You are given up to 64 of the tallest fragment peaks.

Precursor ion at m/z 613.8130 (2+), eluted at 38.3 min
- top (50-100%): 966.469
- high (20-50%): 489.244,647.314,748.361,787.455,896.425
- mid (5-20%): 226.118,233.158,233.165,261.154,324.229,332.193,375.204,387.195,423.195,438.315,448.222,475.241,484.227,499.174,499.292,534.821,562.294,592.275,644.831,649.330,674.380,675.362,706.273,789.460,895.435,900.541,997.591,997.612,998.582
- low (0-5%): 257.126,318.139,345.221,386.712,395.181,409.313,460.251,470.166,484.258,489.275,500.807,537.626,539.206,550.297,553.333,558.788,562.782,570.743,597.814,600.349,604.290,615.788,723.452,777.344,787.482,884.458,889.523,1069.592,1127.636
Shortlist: {"IFAFTSANMPK": "99%"}
Modifications: none | Formula: C57H87N13O15S | Theoretical neutral mass: 1225.6165 Da | Precursor error: -4.1 ppm | Intensity explained: 45% | Protein: Methylmalonyl-CoA mutase (CCNA_02459, A0A0H3C9U4) | Species: Caulobacter vibrioides | Neutral mass: 1225.611 Da | Cleavage: one end was not made by the enzyme
Ion assignments:
375.20 y3
489.24 y4
647.31 y6
748.36 y7
895.44 y8
448.22 y8++
966.47 y9
261.15 b2
332.19 b3
562.29 b5-H2O
649.33 b6-H2O
233.17 a2

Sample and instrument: The material is from Caulobacter vibrioides NA1000. Proteolysis: trypsin. What were the spectra measured on? timsTOF Pro.